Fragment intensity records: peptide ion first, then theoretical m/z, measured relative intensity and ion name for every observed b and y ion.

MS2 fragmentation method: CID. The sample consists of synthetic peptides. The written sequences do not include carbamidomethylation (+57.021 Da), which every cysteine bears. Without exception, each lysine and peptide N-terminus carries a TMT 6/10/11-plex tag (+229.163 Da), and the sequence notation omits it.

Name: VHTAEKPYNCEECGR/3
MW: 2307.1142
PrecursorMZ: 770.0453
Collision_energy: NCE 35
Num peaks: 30
329.239 27 b1
392.171 23 y3
462.669 9 y7 2+
466.298 14 b2
521.214 23 y4
544.200 9 y8 2+
562.845 95 b6 2+
567.345 18 b3
592.727 9 y9 2+
611.371 14 b7 2+
638.382 23 b4
650.256 18 y5
692.903 50 b8 2+
749.925 86 b9 2+
810.287 9 y6
829.940 32 b10 2+
835.877 23 y11 2+
871.395 23 y12 2+
894.461 45 b11 2+
921.919 36 y13 2+
924.330 23 y7
958.982 41 b12 2+
990.449 100 y14 2+
1038.998 5 b13 2+
1067.509 68 b14 2+
1087.393 9 y8
1124.683 9 b6
1184.446 73 y9
1384.799 82 b8
1741.784 5 y12

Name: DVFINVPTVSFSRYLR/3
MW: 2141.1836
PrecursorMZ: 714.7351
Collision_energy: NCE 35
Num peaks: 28
288.203 6 y2
345.197 64 b1
444.266 18 b2
451.266 8 y3
464.754 2 y7 2+
514.288 5 y8 2+
564.812 6 y9 2+
591.334 60 b3
607.367 4 y4
613.338 58 y10 2+
662.872 20 y11 2+
694.399 15 y5
704.418 32 b4
776.436 19 y13 2+
818.461 100 b5
841.468 11 y6
846.470 26 b13 2+
849.970 67 y14 2+
899.504 89 y15 2+
917.529 65 b6
928.001 25 b14 2+
928.500 38 y7
984.543 87 b15 2+
1014.582 1 b7
1027.568 2 y8
1115.630 4 b8
1128.616 2 y9
1225.669 15 y10

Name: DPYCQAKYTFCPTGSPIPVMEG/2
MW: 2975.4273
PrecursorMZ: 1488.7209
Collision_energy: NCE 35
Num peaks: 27
442.250 1 b2
532.244 8 y5
645.328 1 y6
742.380 5 y7
765.344 2 b4
829.412 2 y8
886.434 3 y9
893.402 2 b5
946.957 25 b11 2+
964.440 5 b6
995.484 2 b12 2+
1046.008 9 b13 2+
1074.518 11 b14 2+
1084.534 14 y11
1118.034 36 b15 2+
1166.561 15 b16 2+
1223.103 100 b17 2+
1244.565 7 y12
1271.629 5 b18 2+
1316.626 8 y21 2+
1321.698 64 b7
1386.684 14 b20 2+
1391.633 1 y13
1451.205 26 b21 2+
1585.808 8 b9
1732.877 14 b10
1892.908 19 b11

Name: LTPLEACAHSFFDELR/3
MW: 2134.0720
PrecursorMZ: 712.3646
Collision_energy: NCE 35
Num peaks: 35
288.203 44 y2
340.174 4 y5 2+
343.254 10 b1
417.246 32 y3
444.302 23 b2
525.754 17 y8 2+
532.273 7 y4
541.355 2 b3
561.272 6 y9 2+
611.826 39 b9 2+
641.288 21 y10 2+
654.439 29 b4
655.342 53 b10 2+
676.806 43 y11 2+
679.341 26 y5
728.876 10 b11 2+
741.328 3 y12 2+
783.481 53 b5
797.870 1 y13 2+
802.411 14 b12 2+
826.409 45 y6
846.396 12 y14 2+
854.518 26 b6
859.924 87 b13 2+
896.920 9 y15 2+
913.441 90 y7
924.445 100 b14 2+
980.987 8 b15 2+
1014.549 20 b7
1050.500 38 y8
1085.586 50 b8
1121.537 12 y9
1222.645 2 b9
1281.568 3 y10
1352.605 2 y11

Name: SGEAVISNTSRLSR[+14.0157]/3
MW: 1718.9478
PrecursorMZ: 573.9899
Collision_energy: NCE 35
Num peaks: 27
189.135 13 y1
273.180 2 y4 2+
276.167 4 y2
316.696 3 y5 2+
317.202 8 b1
367.219 6 y6 2+
374.224 5 b2
389.251 11 y3
424.241 6 y7 2+
467.757 9 y8 2+
503.266 71 b3
524.299 12 y9 2+
545.352 10 y4
609.352 31 y11 2+
632.384 8 y5
666.359 18 b11 2+
673.372 100 b5
702.384 30 y13 2+
722.901 12 b12 2+
733.432 5 y6
766.418 55 b13 2+
786.456 23 b6
847.474 4 y7
873.488 9 b7
934.506 5 y8
987.531 4 b8
1047.591 2 y9

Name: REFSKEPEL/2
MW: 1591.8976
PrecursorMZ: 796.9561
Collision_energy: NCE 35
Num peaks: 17
358.197 1 y3
386.271 5 b1
515.314 3 b2
539.803 4 y7 2+
553.840 15 b5 2+
604.324 15 y8 2+
618.361 100 b6 2+
662.382 3 b3
666.887 4 b7 2+
731.409 72 b8 2+
749.414 3 b4
844.498 2 y5
931.530 3 y6
1078.598 8 y7
1106.672 2 b5
1207.641 7 y8
1235.715 6 b6

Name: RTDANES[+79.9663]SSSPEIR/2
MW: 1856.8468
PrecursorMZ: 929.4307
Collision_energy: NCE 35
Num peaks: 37
288.203 16 y2
386.271 12 b1
388.201 5 y7 2+
417.246 4 y3
487.319 13 b2
514.298 42 y4
536.221 30 y9 2+
542.237 4 b7 2+
585.753 16 b8 2+
593.243 2 y10 2+
601.330 42 y5
602.346 100 b3
628.761 12 y11 2+
629.269 9 b9 2+
672.785 16 b10 2+
673.383 13 b4
686.275 24 y12 2+
688.362 4 y6
721.312 22 b11 2+
736.799 23 y13 2+
775.394 58 y7
785.833 24 b12 2+
787.426 49 b5
842.375 34 b13 2+
916.469 25 b6
942.393 14 y8
1071.435 6 y9
1083.467 5 b7
1170.499 3 b8
1185.478 7 y10
1256.516 36 y11
1257.531 15 b9
1344.563 1 b10
1371.542 4 y12
1472.590 37 y13
1570.658 19 b12
1683.742 9 b13

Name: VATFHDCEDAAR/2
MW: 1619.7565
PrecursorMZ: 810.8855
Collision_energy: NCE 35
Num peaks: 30
246.156 2 y2
317.193 27 y3
329.239 15 b1
361.150 1 y6 2+
400.276 11 b2
432.220 21 y4
450.742 3 b6 2+
487.193 2 y8 2+
501.323 16 b3
530.758 1 b7 2+
561.263 6 y5
595.279 3 b8 2+
611.251 4 y10 2+
646.770 7 y11 2+
648.392 19 b4
652.793 33 b9 2+
688.311 28 b10 2+
721.293 100 y6
723.830 27 b11 2+
785.451 13 b5
836.320 11 y7
900.478 76 b6
973.379 16 y8
1060.508 8 b7
1120.448 13 y9
1189.551 5 b8
1221.495 10 y10
1292.532 22 y11
1304.578 34 b9
1446.652 5 b11

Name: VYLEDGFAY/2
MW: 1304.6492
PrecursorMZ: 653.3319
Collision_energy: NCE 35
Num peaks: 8
253.118 38 y2
572.235 19 y5
605.386 10 b3
734.429 19 b4
849.456 5 b5
906.477 43 b6
1053.545 100 b7
1124.583 38 b8

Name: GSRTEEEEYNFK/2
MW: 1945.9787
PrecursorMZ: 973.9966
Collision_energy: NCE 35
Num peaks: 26
374.224 4 b2
376.276 55 y1
523.344 43 y2
530.325 16 b3
574.275 4 b8 2+
631.372 12 b4
637.387 37 y3
655.807 4 b9 2+
712.828 29 b10 2+
760.415 63 b5
786.362 12 b11 2+
787.388 8 y10 2+
800.450 100 y4
830.904 14 y11 2+
889.458 80 b6
929.493 92 y5
1018.500 67 b7
1058.536 82 y6
1147.543 75 b8
1187.578 61 y7
1310.606 18 b9
1316.621 12 y8
1417.668 27 y9
1424.649 39 b10
1571.718 29 b11
1573.770 6 y10

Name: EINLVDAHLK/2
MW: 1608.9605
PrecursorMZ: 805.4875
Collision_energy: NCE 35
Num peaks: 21
359.213 19 b1
376.276 49 y1
472.297 12 b2
489.360 45 y2
561.311 5 b8 2+
569.843 3 y8 2+
586.340 21 b3
617.853 9 b9 2+
626.419 23 y3
697.456 92 y4
699.424 28 b4
798.492 11 b5
812.483 21 y5
911.551 18 y6
913.519 100 b6
984.556 19 b7
1024.635 7 y7
1121.615 34 b8
1138.678 23 y8
1234.699 23 b9
1251.762 12 y9